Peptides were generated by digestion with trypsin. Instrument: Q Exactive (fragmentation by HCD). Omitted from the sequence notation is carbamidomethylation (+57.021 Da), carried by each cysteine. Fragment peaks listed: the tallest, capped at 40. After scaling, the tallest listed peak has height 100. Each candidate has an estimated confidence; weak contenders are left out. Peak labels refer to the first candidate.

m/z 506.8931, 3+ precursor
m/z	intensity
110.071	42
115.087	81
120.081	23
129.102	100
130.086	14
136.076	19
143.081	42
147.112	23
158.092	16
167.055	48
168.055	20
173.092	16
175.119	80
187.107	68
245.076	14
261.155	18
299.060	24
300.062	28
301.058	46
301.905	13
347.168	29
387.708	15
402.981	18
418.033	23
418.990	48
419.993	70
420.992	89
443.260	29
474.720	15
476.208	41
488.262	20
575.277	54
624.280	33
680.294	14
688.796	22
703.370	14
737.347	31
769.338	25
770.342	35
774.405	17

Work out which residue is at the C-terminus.
R = arginine.

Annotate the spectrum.
* 175.12 = y_1
* 347.17 = y_3
* 476.21 = y_4
* 575.28 = y_5
* 703.37 = y_6
* 774.41 = y_7
* 387.71 = y_7++
* 624.28 = y_11++
* 688.80 = y_12++
* 143.08 = b_2
* 158.09 = y_1-NH3
* 680.29 = y_12-NH3++
* 115.09 = a_2

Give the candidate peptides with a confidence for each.
AAEDENDAKVEGDR
Estimated confidence: almost certain

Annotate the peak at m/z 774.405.
m/z 774.405 is labelled y_7, which refers to the last 7 residues (AKVEGDR), charge 1+.